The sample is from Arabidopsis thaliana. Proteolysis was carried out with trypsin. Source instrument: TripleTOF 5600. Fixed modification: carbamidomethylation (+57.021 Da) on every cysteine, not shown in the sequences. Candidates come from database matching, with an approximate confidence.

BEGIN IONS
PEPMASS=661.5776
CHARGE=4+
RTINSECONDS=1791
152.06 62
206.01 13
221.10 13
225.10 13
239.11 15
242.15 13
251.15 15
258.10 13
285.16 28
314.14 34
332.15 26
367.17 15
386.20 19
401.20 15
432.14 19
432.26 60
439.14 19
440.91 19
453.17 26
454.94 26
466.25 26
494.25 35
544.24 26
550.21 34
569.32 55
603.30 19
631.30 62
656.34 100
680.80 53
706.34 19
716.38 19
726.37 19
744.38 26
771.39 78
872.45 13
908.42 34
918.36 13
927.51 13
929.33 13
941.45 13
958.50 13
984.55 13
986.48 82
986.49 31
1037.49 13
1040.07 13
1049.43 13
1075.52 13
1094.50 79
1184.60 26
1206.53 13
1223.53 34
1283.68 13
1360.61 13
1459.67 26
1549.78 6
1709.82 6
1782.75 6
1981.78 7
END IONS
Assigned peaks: 432.26 (y4), 569.32 (y5 +H), 285.16 (y5 2+), 656.34 (y6 +S), 386.20 (y7 2+ +D), 908.42 (y8 +H), 1037.49 (y9 +E), 1094.50 (y10 +G), 1223.53 (y11 +E), 1360.61 (y12 +H), 680.80 (y12 2+), 1459.67 (y13 +V), 1075.52 (y19 2+), 494.25 (b5), 631.30 (b6 +H), 744.38 (b7 +I), 872.45 (b8 +Q), 986.48 (b9 +N), 1184.60 (b11 +VV), 1283.68 (b12 +V), 1549.78 (b14 +HE), 1206.53 (y11-NH3), 941.45 (y17-H2O 2+), 726.37 (b7-H2O), 603.30 (a6), 716.38 (a7), 225.10 (int SH), 242.15 (int IQ), 251.15 (int HI), 453.17 (int HEGE)
Top hit: DAIGHHIQNVVVHEGEHDSHGSIR
Reliability: almost certain
Modified residues: none | Molecular formula: C111H171N39O37 | Precursor mass error: +4.3 ppm | Bonds covered: 15 of 23 | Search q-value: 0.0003 | Protein: AT4G23670 protein (At4g23670, Q9SUR0) | Location: 33-56 | Organism: Arabidopsis thaliana | Cleavage: one end was not made by the enzyme | Residues whose order the peaks leave open: D1-H5, G21-R24